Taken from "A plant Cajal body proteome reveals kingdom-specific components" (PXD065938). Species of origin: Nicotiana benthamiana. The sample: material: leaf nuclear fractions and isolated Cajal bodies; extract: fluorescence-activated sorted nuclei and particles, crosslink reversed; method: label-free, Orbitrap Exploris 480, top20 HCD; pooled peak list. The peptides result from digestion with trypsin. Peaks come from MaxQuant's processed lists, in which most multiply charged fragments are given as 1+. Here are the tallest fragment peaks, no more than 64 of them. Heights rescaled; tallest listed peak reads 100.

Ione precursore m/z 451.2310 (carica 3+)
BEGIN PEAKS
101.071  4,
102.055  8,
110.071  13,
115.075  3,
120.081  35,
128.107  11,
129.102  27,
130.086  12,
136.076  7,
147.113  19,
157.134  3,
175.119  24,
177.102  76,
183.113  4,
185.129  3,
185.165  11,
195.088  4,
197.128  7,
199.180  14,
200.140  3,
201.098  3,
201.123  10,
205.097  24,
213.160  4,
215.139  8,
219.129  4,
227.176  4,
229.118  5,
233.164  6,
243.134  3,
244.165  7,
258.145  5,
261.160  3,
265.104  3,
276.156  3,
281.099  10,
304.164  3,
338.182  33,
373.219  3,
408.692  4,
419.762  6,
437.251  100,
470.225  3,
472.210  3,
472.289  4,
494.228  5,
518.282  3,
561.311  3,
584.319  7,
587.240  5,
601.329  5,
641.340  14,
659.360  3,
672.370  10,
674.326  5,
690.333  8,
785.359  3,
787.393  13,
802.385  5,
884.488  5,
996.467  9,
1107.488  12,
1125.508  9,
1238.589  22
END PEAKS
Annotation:
- 147.113: y1 +K
- 276.156: y2 +E
- 674.326: y5 +HNF
- 802.385: y6 +Q
- 470.225: y7++ +H
- 996.467: y8 +G
- 1125.508: y9 +E
- 1238.589: y10 +L
- 227.176: b2 +IL
- 129.102: y1-H2O
- 130.086: y1-NH3
- 258.145: y2-H2O
- 785.359: y6-NH3
- 1107.488: y9-H2O
- 199.180: a2
- 101.071: imm. Q
- 102.055: imm. E
- 110.071: imm. H
- 120.081: imm. F
Rank 1: ILEGHQHNFEK 99%
Monoisotopic mass: 1350.6680 Da | Precursor error: +2.3 ppm | Matched intensity: 31% | Bonds covered: 8 of 10 | Residues the ladder does not order: H7-F9